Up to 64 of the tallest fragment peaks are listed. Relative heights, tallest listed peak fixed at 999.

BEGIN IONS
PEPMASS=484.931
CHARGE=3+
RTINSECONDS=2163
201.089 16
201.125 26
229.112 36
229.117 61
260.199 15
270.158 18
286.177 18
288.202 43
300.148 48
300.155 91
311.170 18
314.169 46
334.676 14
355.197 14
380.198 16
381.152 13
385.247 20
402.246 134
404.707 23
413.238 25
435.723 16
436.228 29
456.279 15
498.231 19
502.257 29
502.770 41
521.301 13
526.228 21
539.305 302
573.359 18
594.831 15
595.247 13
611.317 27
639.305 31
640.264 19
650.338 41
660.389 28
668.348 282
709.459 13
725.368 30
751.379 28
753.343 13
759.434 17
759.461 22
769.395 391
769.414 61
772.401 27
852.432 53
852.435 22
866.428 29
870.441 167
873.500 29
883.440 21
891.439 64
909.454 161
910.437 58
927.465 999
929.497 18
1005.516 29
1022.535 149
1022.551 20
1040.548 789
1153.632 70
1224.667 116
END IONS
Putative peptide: VEAILGTTEHNIR
Conf.: 99%
Molecular formula: C62H105N19O21 | Backbone bonds with an ion: 10 of 12 | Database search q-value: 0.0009 | From protein: OmpW family outer membrane cation channel (ompW, A0A0H3C811) | Observed mass: 1451.771 Da | Order taken from the database: V1-E2, I12-R13
Assignments:
y8 927.465
y9 1040.548
y6 769.395
y4 539.305
y5 668.348
y7 870.441
y8-H2O 909.454
y9-H2O 1022.535
y3 402.246
y11 1224.667
b3 300.155
y10 1153.632
b2 229.117
y8-NH3 910.437
y7-H2O 852.432
internal-EAI 314.169
y2 288.202
y5-H2O 650.338
y6-H2O 751.379
a2 201.125
b4 413.238
a4 385.247
y4++ 270.158
y7++ 435.723
y5++ 334.676
internal-EHN 381.152

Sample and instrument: Source organism: Caulobacter vibrioides NA1000. Sample conditions: strain: NA1000; material: whole cells. Proteins were digested with trypsin. Measurements were performed with timsTOF Pro as the instrument.